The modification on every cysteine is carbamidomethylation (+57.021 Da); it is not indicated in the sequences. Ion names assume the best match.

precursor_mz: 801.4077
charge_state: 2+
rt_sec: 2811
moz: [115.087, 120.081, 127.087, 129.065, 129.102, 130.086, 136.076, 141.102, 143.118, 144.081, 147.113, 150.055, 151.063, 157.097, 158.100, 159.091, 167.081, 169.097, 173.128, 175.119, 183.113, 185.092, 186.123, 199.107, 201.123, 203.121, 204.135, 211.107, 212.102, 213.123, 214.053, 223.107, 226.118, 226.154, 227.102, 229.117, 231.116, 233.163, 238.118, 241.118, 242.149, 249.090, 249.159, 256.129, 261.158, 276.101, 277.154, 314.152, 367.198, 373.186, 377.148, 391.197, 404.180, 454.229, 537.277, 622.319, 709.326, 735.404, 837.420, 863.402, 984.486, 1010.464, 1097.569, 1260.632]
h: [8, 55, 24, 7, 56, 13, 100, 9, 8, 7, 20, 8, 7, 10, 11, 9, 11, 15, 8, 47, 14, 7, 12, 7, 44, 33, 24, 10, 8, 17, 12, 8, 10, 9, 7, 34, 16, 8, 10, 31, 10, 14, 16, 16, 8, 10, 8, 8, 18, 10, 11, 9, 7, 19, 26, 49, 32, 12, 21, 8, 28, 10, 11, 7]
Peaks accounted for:
  147.113 y1
  204.135 y2
  367.198 y3
  454.229 y4
  622.319 y6
  735.404 y7
  231.116 b2
  129.102 y1-H2O
  130.086 y1-NH3
  186.123 y2-H2O
  314.152 b3-H2O
  203.121 a2
  238.118 int. PAS-H2O
  256.129 int. PAS
  377.148 int. TM(ox)Q
  120.081 imm. F
  136.076 imm. Y
Proposed sequence: MVTM(ox)QFILPASYGK
Certainty: 0.99
Modifications: oxidation on M4; Elemental formula: C73H116N16O20S2; Monoisotopic mass: 1600.7993 Da; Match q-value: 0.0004; Residues whose order the peaks leave open: M1-V2, T3-I7, P9-A10

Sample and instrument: For digestion, trypsin was used. Fragmentation mode: HCD.